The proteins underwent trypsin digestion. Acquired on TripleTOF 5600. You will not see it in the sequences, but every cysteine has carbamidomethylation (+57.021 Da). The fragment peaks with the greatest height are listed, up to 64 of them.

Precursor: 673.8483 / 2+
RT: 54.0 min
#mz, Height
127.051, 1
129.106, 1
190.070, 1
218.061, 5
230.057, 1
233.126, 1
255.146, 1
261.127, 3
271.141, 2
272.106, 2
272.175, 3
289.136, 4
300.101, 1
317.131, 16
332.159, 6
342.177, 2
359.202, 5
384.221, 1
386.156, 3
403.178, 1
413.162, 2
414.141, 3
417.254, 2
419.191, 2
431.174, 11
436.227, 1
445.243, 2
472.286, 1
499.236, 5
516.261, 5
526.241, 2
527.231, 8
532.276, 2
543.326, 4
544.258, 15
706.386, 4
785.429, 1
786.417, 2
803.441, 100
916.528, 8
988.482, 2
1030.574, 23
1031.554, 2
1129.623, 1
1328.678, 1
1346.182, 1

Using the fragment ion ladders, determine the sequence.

The precursor appears at m/z 673.8483 with charge 2+; its neutral mass is 1345.682 Da.

y series from the C-terminal end, starting value H2O + H+ (19.018):
y2 272.175: +253.157 = possibly P + R
y3 359.202: +87.027 = S
y4 472.286: +113.084 = L/I
y5 543.326: +71.040 = A
y6 706.386: +163.060 = Y
y7 803.441: +97.055 = P
y8 916.528: +113.087 = L/I
y9 1030.574: +114.046 = N
y10 1129.623: +99.049 = V
Spacing between the final y ion and MH+: 217.07 = possibly C(+57.02) + G

b series from the N-terminal end, starting value H+ (1.007):
b2 218.061: +217.054 = possibly C(+57.02) + G
b3 317.131: +99.070 = V
b4 431.174: +114.043 = N
b5 544.258: +113.084 = L/I
b? 988.482: +444.224 = an unassigned stretch
(MH+ - H2O) less the final b ion: 340.20 = an unassigned stretch

That gives <217.054>VNLPYALS<253.157>; these steps do not settle the rest. Mass does not tell L from I, so L stands for either.

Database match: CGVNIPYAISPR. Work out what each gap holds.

- C[Carbamidomethyl]G: calculated 217.052, observed 217.054
- PR: calculated 253.154, observed 253.157
The whole peptide comes to 1345.681 Da, against 1345.682 measured.

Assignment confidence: 99%
Fragment ions:
- 272.175: y2
- 359.202: y3
- 472.286: y4
- 543.326: y5
- 706.386: y6
- 803.441: y7
- 916.528: y8
- 1030.574: y9
- 1129.623: y10
- 218.061: b2
- 317.131: b3
- 431.174: b4
- 544.258: b5
- 988.482: b9
- 255.146: y2-NH3
- 342.177: y3-NH3
- 785.429: y7-H2O
- 786.417: y7-NH3
- 413.162: b4-H2O
- 414.141: b4-NH3
- 526.241: b5-H2O
- 527.231: b5-NH3
- 289.136: a3
- 403.178: a4
- 516.261: a5
- 271.141: int(GVN)
- 332.159: int(PYA)
- 445.243: int(IPYA)
- 532.276: int(PYAIS)